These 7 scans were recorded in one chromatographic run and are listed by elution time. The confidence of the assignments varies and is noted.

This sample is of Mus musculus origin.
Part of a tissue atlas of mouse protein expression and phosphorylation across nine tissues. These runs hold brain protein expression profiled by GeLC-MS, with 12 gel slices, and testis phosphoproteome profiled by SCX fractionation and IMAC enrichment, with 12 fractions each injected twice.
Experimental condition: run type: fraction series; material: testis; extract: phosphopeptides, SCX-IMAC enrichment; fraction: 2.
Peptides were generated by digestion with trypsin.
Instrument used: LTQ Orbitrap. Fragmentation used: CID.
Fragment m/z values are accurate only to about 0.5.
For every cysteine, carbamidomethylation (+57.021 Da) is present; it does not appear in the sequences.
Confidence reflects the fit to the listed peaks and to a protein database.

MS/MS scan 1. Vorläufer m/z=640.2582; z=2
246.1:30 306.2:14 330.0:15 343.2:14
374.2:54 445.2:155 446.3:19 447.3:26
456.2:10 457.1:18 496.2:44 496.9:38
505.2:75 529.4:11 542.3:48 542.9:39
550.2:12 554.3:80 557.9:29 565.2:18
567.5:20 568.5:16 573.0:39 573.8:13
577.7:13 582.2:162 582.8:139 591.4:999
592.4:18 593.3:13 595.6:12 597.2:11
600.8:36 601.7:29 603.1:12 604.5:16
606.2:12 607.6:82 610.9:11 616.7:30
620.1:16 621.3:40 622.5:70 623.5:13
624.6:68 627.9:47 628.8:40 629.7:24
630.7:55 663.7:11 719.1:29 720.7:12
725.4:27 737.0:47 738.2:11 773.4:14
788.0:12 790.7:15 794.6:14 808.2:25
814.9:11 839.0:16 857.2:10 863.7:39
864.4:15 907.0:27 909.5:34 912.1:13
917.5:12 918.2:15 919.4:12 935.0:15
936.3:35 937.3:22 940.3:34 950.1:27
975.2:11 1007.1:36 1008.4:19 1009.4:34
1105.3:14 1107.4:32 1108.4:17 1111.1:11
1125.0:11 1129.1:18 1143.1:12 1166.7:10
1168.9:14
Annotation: 246.1 -> y2, 343.2 -> b4-H3PO4, 374.2 -> y3, 445.2 -> y4, 446.3 -> y4 isotope, 505.2 -> y9-H3PO4²⁺, 554.3 -> y9²⁺, 591.4 -> p-H3PO4²⁺, 725.4 -> y6, 808.2 -> b8-H3PO4, 936.3 -> b9-H3PO4, 937.3 -> b9-H3PO4 isotope, 940.3 -> y8, 1009.4 -> y9-H3PO4, 1107.4 -> y9, 1108.4 -> y9 isotope
Putative peptide: TAS(ph)TNS(ph)IAQAR (leaning); or TAST(ph)NS(ph)IAQAR (doubtful)
Positional isomers that this scan does not fully resolve.
Protein: Guanine nucleotide-binding protein G(I)/G(S)/G(O) subunit gamma-12 (Gng12, Q9DAS9)

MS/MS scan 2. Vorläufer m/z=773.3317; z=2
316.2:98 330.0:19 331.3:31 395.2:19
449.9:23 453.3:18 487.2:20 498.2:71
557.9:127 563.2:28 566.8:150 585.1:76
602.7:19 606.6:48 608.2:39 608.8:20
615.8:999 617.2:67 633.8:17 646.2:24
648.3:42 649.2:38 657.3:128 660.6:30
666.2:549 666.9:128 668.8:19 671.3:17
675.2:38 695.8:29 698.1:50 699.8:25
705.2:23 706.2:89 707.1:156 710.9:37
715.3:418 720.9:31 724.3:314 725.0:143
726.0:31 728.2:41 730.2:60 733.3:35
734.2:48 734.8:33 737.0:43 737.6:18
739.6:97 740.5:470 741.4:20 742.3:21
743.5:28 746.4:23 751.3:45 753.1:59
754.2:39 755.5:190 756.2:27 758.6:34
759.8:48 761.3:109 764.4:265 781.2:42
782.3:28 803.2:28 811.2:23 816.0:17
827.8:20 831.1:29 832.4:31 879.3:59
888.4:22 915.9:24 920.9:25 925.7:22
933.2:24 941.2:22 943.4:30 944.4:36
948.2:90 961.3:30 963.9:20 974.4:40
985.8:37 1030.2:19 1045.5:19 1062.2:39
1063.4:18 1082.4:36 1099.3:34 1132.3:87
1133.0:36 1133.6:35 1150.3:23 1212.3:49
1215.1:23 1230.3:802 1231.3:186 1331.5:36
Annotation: 316.2 -> b3, 331.3 -> y3, 395.2 -> b4-H2O, 487.2 -> y5-H3PO4, 498.2 -> y4, 566.8 -> y11-H3PO4²⁺, 585.1 -> y5, 615.8 -> y11²⁺, 657.3 -> y12-H2O²⁺, 666.2 -> y12²⁺, 724.3 -> p-H3PO4²⁺, 781.2 -> y7, 943.4 -> b9-H2O, 944.4 -> b9-NH3, 948.2 -> y8, 961.3 -> b9, 1062.2 -> y9, 1132.3 -> y11-H3PO4, 1212.3 -> y11-H2O, 1230.3 -> y11, 1231.3 -> y11 isotope, 1331.5 -> y12
Putative peptide: TLTPANS(ph)PVSS(ph)PSK (fairly confident); or TLTPANS(ph)PVS(ph)SPSK (doubtful)
Positional isomers that this scan does not fully resolve.
Mods: phosphorylation on S7 and phosphorylation on S11 | Monoisotopic mass: 1544.6525 Da | Mass error: -2.3 ppm | Bonds covered: 8 of 13 | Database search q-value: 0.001 | Protein: Fizzy-related protein homolog (Fzr1, Q9R1K5)

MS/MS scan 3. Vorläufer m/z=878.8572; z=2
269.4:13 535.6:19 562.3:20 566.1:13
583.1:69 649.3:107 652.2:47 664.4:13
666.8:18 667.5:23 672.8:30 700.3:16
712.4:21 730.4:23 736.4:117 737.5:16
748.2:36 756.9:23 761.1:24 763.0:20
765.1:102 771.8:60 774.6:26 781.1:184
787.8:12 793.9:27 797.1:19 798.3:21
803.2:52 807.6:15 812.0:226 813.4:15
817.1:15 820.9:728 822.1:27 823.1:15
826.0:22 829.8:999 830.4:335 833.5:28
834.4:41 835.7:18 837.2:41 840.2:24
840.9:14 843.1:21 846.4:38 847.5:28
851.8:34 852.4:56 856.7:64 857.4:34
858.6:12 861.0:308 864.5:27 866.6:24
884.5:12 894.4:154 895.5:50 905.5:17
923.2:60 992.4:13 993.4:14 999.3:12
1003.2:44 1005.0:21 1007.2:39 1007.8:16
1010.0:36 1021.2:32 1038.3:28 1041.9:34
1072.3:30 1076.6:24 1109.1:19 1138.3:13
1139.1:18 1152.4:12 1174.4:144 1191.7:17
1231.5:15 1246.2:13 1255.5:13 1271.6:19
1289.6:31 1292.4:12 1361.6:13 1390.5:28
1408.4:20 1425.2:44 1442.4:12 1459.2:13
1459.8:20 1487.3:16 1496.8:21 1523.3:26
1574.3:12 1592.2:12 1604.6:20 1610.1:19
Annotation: 583.1 -> b5, 649.3 -> y6, 652.2 -> b6-H3PO4, 730.4 -> y14-H3PO4²⁺, 736.4 -> y7, 737.5 -> y7 isotope, 765.1 -> b7-H3PO4, 822.1 -> b8-H3PO4, 823.1 -> b8-H3PO4 isotope, 829.8 -> p-H3PO4²⁺, 894.4 -> y9, 895.5 -> y9 isotope, 923.2 -> b9-H3PO4, 1003.2 -> b9-H2O, 1021.2 -> b9, 1076.6 -> y11-H3PO4, 1174.4 -> y11, 1289.6 -> y12, 1390.5 -> y13
Putative peptide: AQS(ph)TDS(ph)LGTSSSLQSK (fairly confident)
Mods: phosphorylation on S3 and phosphorylation on S6 | Monoisotopic mass: 1755.6965 Da | Mass error: +1.9 ppm | Bonds covered: 6 of 15 | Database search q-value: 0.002 | Protein: Rab GTPase-binding effector protein 1 (Rabep1, O35551)

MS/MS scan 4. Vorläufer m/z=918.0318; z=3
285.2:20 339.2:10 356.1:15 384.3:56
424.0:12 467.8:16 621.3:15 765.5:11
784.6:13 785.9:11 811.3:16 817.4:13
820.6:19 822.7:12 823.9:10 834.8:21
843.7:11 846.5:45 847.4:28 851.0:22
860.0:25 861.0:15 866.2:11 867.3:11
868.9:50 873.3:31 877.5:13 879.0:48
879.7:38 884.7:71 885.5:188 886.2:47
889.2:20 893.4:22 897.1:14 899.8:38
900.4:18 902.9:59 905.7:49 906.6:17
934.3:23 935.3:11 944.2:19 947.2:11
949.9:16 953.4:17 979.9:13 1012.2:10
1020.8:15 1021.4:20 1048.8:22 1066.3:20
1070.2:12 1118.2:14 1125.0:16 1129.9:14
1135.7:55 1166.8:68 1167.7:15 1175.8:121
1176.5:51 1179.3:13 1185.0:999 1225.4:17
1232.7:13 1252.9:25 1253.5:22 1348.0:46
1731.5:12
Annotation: 384.3 -> b4, 885.5 -> p-H3PO4³⁺, 1021.4 -> y10, 1066.3 -> b20²⁺, 1175.8 -> y22-H2O²⁺, 1185.0 -> y22²⁺, 1252.9 -> b24²⁺
Putative peptide: VNAVPGGS(ph)LSDDS(ph)DQESSPESTGQTK (tentative); or VNAVPGGS(ph)LS(ph)DDSDQESSPESTGQTK (doubtful); or VNAVPGGSLS(ph)DDS(ph)DQESSPESTGQTK (doubtful)
Positional isomers that this scan does not fully resolve.
Protein: MAPK-interacting and spindle-stabilizing protein-like (Mapk1ip1l, A0A2I3BQG9)

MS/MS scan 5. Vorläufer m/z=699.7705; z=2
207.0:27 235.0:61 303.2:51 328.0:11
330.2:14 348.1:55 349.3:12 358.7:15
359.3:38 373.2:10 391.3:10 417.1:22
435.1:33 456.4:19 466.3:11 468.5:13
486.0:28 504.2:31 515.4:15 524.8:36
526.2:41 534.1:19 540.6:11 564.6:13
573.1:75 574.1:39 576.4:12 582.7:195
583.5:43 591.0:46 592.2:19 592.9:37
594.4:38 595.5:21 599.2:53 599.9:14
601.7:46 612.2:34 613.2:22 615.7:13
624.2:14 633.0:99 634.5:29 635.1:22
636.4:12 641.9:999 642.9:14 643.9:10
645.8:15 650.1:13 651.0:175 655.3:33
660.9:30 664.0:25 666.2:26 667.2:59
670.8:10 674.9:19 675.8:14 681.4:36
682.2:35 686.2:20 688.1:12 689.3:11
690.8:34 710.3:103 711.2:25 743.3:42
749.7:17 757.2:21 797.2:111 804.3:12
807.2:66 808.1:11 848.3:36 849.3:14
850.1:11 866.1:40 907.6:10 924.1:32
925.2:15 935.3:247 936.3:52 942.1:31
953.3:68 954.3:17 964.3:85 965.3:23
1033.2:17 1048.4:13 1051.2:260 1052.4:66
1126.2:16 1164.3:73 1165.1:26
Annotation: 207.0 -> a2, 235.0 -> b2, 348.1 -> b3, 359.3 -> y3, 417.1 -> b4-H2O, 435.1 -> b4, 504.2 -> b5-H3PO4, 582.7 -> y10²⁺, 591.0 -> b6-H3PO4, 592.2 -> b6-H3PO4 isotope, 612.2 -> y6-H3PO4, 651.0 -> p-H3PO4²⁺, 710.3 -> y6, 711.2 -> y6 isotope, 797.2 -> y7, 866.1 -> y8-H3PO4, 942.1 -> b9-H3PO4, 953.3 -> y9-H3PO4, 954.3 -> y9-H3PO4 isotope, 964.3 -> y8, 965.3 -> y8 isotope, 1051.2 -> y9, 1164.3 -> y10, 1165.1 -> y10 isotope
Putative peptide: SFISS(ph)SPSS(ph)PSR (tentative); or SFISSS(ph)PSS(ph)PSR (doubtful); or SFISS(ph)SPS(ph)SPSR (doubtful)
Positional isomers that this scan does not fully resolve.
Protein: Sorbin and SH3 domain-containing protein 2 (Sorbs2, Q3UTJ2)

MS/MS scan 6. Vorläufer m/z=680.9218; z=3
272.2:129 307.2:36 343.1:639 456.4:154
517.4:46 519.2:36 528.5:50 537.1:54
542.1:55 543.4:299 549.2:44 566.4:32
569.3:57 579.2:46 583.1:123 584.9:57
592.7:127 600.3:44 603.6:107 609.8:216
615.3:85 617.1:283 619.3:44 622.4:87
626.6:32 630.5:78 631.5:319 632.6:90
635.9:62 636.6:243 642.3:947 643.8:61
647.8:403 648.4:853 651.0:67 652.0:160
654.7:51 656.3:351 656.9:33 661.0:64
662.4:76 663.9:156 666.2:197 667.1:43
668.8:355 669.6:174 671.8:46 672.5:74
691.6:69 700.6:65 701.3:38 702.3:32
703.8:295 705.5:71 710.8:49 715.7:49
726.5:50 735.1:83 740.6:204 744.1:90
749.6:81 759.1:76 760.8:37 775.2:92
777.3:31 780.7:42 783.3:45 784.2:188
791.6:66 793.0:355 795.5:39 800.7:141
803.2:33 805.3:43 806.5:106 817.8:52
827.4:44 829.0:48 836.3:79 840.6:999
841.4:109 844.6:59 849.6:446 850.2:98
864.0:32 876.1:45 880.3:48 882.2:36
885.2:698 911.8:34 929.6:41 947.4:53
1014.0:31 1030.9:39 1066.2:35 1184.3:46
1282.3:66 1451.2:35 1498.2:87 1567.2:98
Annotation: 272.2 -> y2, 343.1 -> y3, 456.4 -> y4, 543.4 -> y5, 592.7 -> b10-H3PO4²⁺, 600.3 -> b5-NH3, 617.1 -> b5, 636.6 -> b11-H3PO4²⁺, 648.4 -> p-H3PO4³⁺, 663.9 -> y12-H3PO4²⁺, 672.5 -> y6, 703.8 -> y12-H2O²⁺, 740.6 -> b12-H2O²⁺, 744.1 -> b13-H3PO4²⁺, 749.6 -> b12²⁺, 784.2 -> b6, 793.0 -> b13²⁺, 800.7 -> b14-H3PO4²⁺, 836.3 -> b15-H3PO4²⁺, 840.6 -> b14-H2O²⁺, 850.2 -> b14²⁺, 885.2 -> b15²⁺, 1184.3 -> b10-H3PO4, 1282.3 -> b10, 1498.2 -> b12
Putative peptide: MNEEIS(ph)SDS(ph)ESESLAPR (tentative); or MNEEIS(ph)S(ph)DSESESLAPR (tentative); or MNEEISS(ph)DS(ph)ESESLAPR (doubtful); or MNEEIS(ph)SDSES(ph)ESLAPR (doubtful)
Positional isomers that this scan does not fully resolve.
Protein: U3 small nucleolar RNA-interacting protein 2 (Rrp9, Q91WM3)

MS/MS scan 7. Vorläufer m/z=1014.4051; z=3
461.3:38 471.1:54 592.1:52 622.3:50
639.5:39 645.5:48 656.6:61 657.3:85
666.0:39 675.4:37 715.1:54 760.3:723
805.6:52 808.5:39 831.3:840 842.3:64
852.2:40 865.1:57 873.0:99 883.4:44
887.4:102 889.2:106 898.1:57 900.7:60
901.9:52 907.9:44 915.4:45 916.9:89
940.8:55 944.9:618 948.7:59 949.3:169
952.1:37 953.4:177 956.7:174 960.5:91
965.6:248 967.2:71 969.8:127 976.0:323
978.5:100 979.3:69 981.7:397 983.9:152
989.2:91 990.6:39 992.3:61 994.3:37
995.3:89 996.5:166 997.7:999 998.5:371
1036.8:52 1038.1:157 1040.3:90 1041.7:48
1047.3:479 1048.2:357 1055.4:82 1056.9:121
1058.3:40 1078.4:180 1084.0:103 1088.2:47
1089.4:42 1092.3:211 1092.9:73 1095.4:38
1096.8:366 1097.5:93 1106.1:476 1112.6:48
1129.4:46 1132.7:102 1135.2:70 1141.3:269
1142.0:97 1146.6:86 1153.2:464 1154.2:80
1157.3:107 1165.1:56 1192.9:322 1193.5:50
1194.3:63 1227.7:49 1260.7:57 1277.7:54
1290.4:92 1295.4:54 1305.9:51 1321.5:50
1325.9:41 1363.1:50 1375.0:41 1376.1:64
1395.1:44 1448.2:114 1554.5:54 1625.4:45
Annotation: 471.1 -> b5, 592.1 -> y5, 657.3 -> b7, 760.3 -> y7, 831.3 -> y8, 842.3 -> b16-H3PO4²⁺, 944.9 -> y17²⁺, 949.3 -> b9-H2O or b18-H3PO4²⁺, 960.5 -> y9, 967.2 -> b9, 981.7 -> p-H3PO4³⁺, 992.3 -> b19-H3PO4²⁺, 994.3 -> y18²⁺, 997.7 -> b18²⁺, 1038.1 -> y19²⁺, 1047.3 -> y10, 1048.2 -> y10 isotope, 1055.4 -> b11-H3PO4, 1056.9 -> b20-H3PO4²⁺, 1092.3 -> b21-H3PO4²⁺, 1096.8 -> b20-H2O²⁺, 1106.1 -> b20²⁺, 1141.3 -> b21²⁺ or b22-H3PO4²⁺, 1146.6 -> y11, 1153.2 -> b11, 1154.2 -> b11 isotope, 1192.9 -> y21²⁺, 1321.5 -> y24²⁺, 1448.2 -> b27²⁺
Putative peptide: ATNLAGET(ph)ESVS(ph)DCADNVSEAPATSEQK (leaning); or ATNLAGETES(ph)VS(ph)DCADNVSEAPATSEQK (doubtful)
Positional isomers that this scan does not fully resolve.
Protein: Lipopolysaccharide-responsive and beige-like anchor protein (Lrba, Q9ESE1)